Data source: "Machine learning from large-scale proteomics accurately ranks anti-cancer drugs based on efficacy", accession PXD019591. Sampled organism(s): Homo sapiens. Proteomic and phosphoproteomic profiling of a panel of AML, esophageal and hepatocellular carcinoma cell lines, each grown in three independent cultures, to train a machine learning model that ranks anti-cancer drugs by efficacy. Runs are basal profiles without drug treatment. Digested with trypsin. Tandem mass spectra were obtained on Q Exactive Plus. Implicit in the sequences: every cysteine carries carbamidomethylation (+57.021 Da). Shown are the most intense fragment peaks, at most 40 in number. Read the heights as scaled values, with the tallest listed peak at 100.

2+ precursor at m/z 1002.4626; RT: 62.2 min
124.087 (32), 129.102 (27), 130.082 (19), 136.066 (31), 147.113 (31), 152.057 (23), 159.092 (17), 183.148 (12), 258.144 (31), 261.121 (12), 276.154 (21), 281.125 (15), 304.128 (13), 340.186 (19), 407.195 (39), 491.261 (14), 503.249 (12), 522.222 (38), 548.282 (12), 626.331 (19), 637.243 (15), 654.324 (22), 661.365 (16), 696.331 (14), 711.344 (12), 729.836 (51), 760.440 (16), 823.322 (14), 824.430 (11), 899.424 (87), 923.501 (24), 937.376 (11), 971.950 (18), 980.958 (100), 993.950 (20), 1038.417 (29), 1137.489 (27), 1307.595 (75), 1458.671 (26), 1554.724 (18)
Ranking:
1) (+43.01)-YPIEHGIITNWDDMEK, probability 0.85
Mods: carbamylation on the N-terminus
Explained intensity: 47%
Cleavages seen: 11 of 15
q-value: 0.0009
Observed mass: 2002.911 Da
Marked peaks: 899.424 y15^2+, 729.836 y12^2+, 407.195 y3, 522.222 y4, 147.113 y1, 258.144 y2-H2O, 1038.417 y8, 129.102 y1-H2O, 1458.671 y12, 276.154 y2, 993.950 p-NH3^2+, 340.186 internal PIE, 159.092 immonium W, 637.243 y5, 823.322 y6, 304.128 b2, 937.376 y7